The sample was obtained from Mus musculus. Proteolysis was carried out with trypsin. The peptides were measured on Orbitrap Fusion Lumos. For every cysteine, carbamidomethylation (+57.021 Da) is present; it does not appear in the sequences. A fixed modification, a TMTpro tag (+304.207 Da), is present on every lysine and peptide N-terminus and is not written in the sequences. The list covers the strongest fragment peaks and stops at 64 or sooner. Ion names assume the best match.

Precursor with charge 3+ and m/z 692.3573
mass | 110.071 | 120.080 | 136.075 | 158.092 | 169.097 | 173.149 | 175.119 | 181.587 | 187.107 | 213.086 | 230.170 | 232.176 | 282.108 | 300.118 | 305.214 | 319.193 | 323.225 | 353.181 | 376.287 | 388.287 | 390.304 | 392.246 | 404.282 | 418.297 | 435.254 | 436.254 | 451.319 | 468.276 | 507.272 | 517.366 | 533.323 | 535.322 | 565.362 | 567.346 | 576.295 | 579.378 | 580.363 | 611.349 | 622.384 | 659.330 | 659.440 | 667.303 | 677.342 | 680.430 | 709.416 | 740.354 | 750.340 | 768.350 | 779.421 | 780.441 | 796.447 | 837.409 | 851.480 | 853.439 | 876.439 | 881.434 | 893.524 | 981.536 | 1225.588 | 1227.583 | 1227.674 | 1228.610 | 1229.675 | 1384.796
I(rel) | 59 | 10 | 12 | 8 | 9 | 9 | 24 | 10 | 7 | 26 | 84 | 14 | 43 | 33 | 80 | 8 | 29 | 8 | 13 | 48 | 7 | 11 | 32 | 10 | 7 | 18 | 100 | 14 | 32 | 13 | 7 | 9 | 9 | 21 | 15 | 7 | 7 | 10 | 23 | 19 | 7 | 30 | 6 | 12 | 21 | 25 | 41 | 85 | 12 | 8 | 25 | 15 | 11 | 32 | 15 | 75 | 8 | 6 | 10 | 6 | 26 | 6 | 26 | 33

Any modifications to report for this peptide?
No, nothing to report.

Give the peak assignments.
internal PDS-H2O	282.108
internal PDS	300.118
intact tag	305.214
b_1	392.246
y_1	451.319
b_2	507.272
y_2	565.362
y_3	622.384
b_3	667.303
y_4	709.416
a_4	740.354
b_4-H2O	750.340
b_4	768.350
y_5-NH3	779.421
y_5	796.447
a_5	853.439
b_5	881.434

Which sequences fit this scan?
1. SDCTLPDSVSSGNK	confident, 99%

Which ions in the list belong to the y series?
y1, y2, y3, y4 and y5.

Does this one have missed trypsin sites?
Zero missed sites.

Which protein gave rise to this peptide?
Ribosome quality control complex subunit TCF25 (Tcf25, Q8R3L2), residues 81 to 94.